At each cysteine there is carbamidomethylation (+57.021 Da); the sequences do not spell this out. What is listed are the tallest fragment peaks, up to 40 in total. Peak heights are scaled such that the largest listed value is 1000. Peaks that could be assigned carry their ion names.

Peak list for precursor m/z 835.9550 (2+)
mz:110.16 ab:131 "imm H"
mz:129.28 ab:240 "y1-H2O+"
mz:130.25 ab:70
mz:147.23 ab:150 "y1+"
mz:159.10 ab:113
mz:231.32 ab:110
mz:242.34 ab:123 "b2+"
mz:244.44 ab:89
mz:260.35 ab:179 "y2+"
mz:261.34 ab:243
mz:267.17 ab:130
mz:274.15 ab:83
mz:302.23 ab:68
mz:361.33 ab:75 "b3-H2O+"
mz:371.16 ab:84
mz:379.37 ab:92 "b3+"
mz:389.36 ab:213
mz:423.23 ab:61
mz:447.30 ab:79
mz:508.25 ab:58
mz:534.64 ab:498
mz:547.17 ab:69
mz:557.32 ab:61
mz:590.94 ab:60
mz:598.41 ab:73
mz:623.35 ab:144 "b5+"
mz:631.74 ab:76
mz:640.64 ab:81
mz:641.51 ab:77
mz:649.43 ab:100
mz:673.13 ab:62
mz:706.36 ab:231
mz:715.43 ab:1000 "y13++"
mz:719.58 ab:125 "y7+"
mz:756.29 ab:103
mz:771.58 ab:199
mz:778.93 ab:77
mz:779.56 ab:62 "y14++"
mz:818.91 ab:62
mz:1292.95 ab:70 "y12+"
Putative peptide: IKHEDTN[Deamidated]LASSTIIK 70%
Neutral mass: 1669.895 Da

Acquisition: Sample: Mus musculus. Enzyme: trypsin. Data were collected with HCD fragmentation on Orbitrap Fusion Lumos. MS2 resolution: low (0.5 m/z tolerance).